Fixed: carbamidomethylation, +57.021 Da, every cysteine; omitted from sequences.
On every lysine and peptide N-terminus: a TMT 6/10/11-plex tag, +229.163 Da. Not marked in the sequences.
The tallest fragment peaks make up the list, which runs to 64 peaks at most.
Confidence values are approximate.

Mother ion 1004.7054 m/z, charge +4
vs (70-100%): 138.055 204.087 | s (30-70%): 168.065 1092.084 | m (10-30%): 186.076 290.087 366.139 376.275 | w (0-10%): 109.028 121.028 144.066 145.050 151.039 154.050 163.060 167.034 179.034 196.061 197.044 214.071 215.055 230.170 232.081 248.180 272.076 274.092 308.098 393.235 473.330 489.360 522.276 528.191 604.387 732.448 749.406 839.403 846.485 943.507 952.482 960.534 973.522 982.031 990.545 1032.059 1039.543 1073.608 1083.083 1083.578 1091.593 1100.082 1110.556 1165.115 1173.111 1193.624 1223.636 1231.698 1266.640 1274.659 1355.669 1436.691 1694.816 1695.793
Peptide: YEN[Glycan:HexNAc3Hex6Fuc1NeuGc1]LSAINNQDIK at M+1
Confidence: 90%
Competing matches: none found
PTMs: an N-glycan of composition HexNAc3Hex6Fuc1NeuGc1 on N3
Chemical formula: C158[13C]8H270N24[15N]2O86
Matched intensity: 84%
Peak labels:
ion	m/z
ox HexNAc fragment	138.055
ox HexNAc fragment	144.066
ox HexNAc-2H2O	168.065
ox HexNAc-H2O	186.076
ox HexNAc	204.087
whole tag	230.170
ox NeuGc-H2O	290.087
ox NeuGc	308.098
ox HexHexNAc	366.139
y1	376.275
b1	393.235
y2	489.360
b2	522.276
ox Hex2HexNAc	528.191
y3	604.387
y4	732.448
b4	749.406
y5	846.485
y6-NH3	943.507
y6	960.534
Y0++	990.545
y7	1073.608
Y1++	1092.084
Y1+Fuc++	1165.115
Y2++	1193.624
y9	1231.698
Y2+Fuc++	1266.640
Y3++	1274.659
Y4++	1355.669
Y5++	1436.691

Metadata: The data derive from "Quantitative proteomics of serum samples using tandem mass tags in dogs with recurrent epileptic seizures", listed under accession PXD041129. The sample under study is from Canis lupus. Sample details: material: serum. The digestion used trypsin. Data acquired on Q Exactive.